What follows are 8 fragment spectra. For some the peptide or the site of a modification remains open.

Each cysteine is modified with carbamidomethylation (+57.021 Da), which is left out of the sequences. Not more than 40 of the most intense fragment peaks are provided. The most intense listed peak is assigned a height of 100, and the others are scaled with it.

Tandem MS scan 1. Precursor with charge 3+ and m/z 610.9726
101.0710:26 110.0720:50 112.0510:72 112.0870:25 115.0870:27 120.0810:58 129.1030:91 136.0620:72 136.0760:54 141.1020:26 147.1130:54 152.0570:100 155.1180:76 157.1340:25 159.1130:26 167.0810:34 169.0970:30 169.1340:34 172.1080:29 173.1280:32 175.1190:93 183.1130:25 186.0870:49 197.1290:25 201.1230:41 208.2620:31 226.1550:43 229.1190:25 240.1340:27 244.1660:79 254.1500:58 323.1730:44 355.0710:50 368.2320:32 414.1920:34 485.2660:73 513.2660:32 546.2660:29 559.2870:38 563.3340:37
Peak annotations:
129.10 → y1-18
254.15 → b3-98
136.08 → Y immonium
147.11 → y1
183.11 → b2-98
112.09 → R-17 immonium
Potential peptides:
#1 S(ph)IASVSTATSPRPYVSK: unlikely, 20%
#2 SIASVSTATSPRPYVS(ph)K: unlikely, 10%
#3 SIAS(ph)VSTATSPRPYVSK: unlikely, 5%
#4 SIASVSTATSPRPY(ph)VSK: unlikely, 5%
The doubt is over which residue is modified.

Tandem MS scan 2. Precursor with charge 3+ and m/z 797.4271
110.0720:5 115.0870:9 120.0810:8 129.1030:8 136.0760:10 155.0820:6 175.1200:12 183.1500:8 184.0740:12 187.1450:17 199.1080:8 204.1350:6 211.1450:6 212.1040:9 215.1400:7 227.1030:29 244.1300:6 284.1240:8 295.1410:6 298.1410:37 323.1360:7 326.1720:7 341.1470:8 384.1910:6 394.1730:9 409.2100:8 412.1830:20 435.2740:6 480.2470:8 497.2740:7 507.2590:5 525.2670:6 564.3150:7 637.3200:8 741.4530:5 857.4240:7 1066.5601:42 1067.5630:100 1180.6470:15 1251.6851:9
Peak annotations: none
Potential peptides: no peptide assigned

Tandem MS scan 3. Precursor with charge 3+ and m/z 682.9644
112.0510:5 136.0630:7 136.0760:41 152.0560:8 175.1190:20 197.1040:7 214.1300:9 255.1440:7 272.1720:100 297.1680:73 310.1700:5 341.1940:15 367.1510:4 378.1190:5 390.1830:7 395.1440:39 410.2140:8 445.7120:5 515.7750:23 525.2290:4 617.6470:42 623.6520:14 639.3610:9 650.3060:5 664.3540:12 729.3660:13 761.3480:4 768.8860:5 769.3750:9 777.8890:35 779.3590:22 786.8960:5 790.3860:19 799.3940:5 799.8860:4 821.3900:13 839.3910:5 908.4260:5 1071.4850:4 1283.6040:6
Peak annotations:
272.17 → y2
297.17 → b3-98
136.08 → Y immonium
395.14 → b3
777.89 → y15-98(2+)
515.78 → y9-98(2+)
779.36 → y6
175.12 → y1
341.19 → y3-98
729.37 → y14-98(2+)
821.39 → b9-98
214.13 → b2
390.18 → y6(2+)
197.10 → b2-17
255.14 → y2-17
908.43 → b10-98
310.17 → b7-98(2+)
650.31 → parent-98(3+)
378.12 → b3-17
367.15 → a3
525.23 → int(PPGASD)
761.35 → y6-18
1071.49 → b11-98
Potential peptides:
#1 GRT(ph)PPGASDSYVPSRS(ph)PR: probable, 95%

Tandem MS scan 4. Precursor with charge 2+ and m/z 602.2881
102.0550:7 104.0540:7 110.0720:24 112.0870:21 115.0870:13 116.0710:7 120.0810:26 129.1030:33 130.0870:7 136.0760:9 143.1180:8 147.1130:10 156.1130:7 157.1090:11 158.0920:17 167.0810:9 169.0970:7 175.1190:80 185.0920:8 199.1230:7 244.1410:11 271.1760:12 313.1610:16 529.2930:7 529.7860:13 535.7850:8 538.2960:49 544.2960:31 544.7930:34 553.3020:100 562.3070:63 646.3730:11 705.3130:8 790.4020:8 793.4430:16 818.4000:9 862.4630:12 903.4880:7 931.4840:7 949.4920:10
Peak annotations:
553.30 → parent-98(2+)
175.12 → y1
120.08 → F immonium
112.09 → R-17 immonium
158.09 → y1-17
313.16 → b3-98
793.44 → y7
271.18 → y2-17
862.46 → y8-98
646.37 → y6
157.11 → y1-18
244.14 → b2
949.49 → y9-98
818.40 → b8-98
705.31 → b7-98
104.05 → M immonium
931.48 → b9-98
Potential peptides:
#1 RSS(ph)FGGMLLR: confident, 98%

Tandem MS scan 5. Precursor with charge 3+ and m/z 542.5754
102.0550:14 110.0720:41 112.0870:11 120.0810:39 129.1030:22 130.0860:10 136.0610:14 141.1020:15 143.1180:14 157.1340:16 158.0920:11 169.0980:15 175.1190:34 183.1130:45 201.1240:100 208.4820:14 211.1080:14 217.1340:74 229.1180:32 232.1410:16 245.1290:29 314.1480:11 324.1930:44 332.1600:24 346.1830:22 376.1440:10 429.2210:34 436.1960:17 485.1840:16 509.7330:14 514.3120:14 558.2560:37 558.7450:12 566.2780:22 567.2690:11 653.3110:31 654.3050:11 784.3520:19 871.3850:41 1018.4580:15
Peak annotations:
201.12 → a2
217.13 → int(PF-28)
324.19 → b3-18
110.07 → H immonium
871.39 → y8-98
120.08 → F immonium
558.26 → y10-98(2+)
429.22 → y4-98
175.12 → y1
229.12 → b2
653.31 → y6-98
245.13 → int(PF)
332.16 → int(PFS)
566.28 → y5-98
346.18 → y3
784.35 → y7-98
436.20 → y8-98(2+)
232.14 → y2
485.18 → y8(2+)
141.10 → int(AP-28)
169.10 → int(AP)
1018.46 → y9-98
102.06 → a1
211.11 → b2-18
509.73 → y9-98(2+)
112.09 → R-17 immonium
158.09 → y1-17
314.15 → int(PFS-18)
376.14 → y6(2+)
Potential peptides:
#1 EVLAPFSMSHT(ph)NGR: probable, 85%
#2 EVLAPFSMS(ph)HTNGR: unlikely, 10%
The doubt is over which residue is modified.

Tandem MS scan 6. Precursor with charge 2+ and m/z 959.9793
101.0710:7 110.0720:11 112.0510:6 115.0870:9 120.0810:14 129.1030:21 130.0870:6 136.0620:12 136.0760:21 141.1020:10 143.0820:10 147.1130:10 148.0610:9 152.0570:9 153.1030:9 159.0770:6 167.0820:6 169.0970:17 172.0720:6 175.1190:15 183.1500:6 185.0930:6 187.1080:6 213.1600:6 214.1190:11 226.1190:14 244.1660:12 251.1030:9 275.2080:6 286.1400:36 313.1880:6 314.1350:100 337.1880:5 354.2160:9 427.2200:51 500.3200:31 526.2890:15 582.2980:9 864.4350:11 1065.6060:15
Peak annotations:
314.14 → b3
427.22 → b4
286.14 → a3
500.32 → y4
129.10 → y1-18
169.10 → int(PA)
1065.61 → y10-98
526.29 → b5
226.12 → int(QP)
141.10 → int(PA-28)
147.11 → y1
354.22 → int(PQK)
582.30 → y10(2+)
101.07 → Q immonium
159.08 → int(AS)
213.16 → int(VL)
275.21 → y2
187.11 → int(SV)
130.09 → y1-17
Potential peptides:
#1 (ac)-GDVLVETPASVT(ph)QPQKK: possible, 50%
#2 (ac)-GDVLVETPAS(ph)VTQPQKK: possible, 40%
The doubt is over which residue is modified.

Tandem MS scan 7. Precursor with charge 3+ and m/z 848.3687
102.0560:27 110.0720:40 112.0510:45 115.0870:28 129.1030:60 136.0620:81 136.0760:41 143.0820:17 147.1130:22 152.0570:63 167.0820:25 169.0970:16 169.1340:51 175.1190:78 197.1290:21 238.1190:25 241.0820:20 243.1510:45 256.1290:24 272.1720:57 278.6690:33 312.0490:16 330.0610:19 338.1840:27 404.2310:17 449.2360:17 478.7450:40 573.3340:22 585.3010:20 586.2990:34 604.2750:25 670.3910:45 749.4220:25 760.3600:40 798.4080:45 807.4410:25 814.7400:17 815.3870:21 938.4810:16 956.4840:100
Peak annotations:
956.48 → y10
129.10 → y1-18
760.36 → y8
478.75 → y10(2+)
110.07 → H immonium
586.30 → y6
115.09 → a2
102.06 → E immonium
238.12 → int(PSA-18)
256.13 → int(PSA)
147.11 → y1
449.24 → y5
143.08 → b2
938.48 → y10-18
Potential peptides:
#1 AAGS(ph)LS(ph)EKEGEPSALPVSSHGGSTK: possible, 40%
#2 AAGSLS(ph)EKEGEPS(ph)ALPVSSHGGSTK: unlikely, 25%
#3 AAGS(ph)LSEKEGEPS(ph)ALPVSSHGGSTK: unlikely, 20%
The doubt is over which residue is modified.

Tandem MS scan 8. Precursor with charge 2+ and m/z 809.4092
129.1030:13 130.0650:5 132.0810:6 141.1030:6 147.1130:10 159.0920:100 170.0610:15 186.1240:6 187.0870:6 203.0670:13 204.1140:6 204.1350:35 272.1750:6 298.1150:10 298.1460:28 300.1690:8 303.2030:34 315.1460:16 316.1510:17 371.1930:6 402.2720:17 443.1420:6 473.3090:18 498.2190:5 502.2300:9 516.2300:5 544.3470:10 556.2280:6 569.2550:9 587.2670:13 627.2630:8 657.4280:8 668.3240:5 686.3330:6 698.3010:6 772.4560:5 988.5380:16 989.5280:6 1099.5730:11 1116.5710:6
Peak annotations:
159.09 → W immonium
204.14 → y2
303.20 → y3
473.31 → y5
316.15 → b3
402.27 → y4
315.15 → int(WQ)
988.54 → y10
203.07 → b2
129.10 → y1-18
1099.57 → y11-17
544.35 → y6
147.11 → y1
502.23 → b4
657.43 → y7
300.17 → int(LW)
272.18 → int(LW-28)
371.19 → int(DLAA)
186.12 → y2-18
772.46 → y8
Potential peptides:
#1 DSLWQSEDLAAVVGK: confident, 99%

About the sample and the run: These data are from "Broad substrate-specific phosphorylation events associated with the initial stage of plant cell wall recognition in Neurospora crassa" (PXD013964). The sample was obtained from Neurospora crassa. The sample was digested using trypsin. The instrument in this experiment was Q Exactive.